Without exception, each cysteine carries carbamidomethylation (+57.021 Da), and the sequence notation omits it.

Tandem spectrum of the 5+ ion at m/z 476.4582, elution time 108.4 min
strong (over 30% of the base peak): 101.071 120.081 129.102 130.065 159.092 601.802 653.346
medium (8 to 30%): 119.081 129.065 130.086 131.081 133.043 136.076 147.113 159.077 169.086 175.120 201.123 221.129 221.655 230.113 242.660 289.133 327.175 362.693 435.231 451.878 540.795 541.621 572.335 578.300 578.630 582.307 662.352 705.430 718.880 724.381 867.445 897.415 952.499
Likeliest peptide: IKEVSAQWDQLKDLAAFCKK
ID confidence: probable, 90%
Mods: only the fixed ones; Elemental formula: C107H172N28O31S; Calculated monoisotopic mass: 2377.2464 Da; Precursor error: +3.4 ppm; Taxon: Homo sapiens; Observed mass: 2377.255 Da
Peak annotations:
immonium Q: 101.07
immonium F: 120.08
y1-H2O: 129.10
y1-NH3: 130.09
immonium C(cam): 133.04
y1: 147.11
immonium W: 159.09
y5²⁺: 327.18
y6²⁺: 362.69
y3: 435.23
y9²⁺: 540.80
y13³⁺: 541.62
y4: 582.31
y5: 653.35
y12²⁺: 718.88
y6: 724.38
y14-NH3²⁺: 867.45
y8: 952.50

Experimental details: Sample: Homo sapiens. CD34+ peripheral blood cells expanded and differentiated to CFU-E, growth-factor deprived, lysed in RIPA buffer; whole-cell lysate digested, fractionated, label-free LC-MS/MS on Q Exactive; proteomic ruler copy numbers. Sample conditions: strain: primary erythroid progenitor (CFU-E) cells; material: whole cell lysate; clinical group: healthy donor; treatment: unstimulated, growth factor deprived; method: label-free LC-MS/MS, Q Exactive. enzyme=trypsin. Fragment ions were generated by HCD.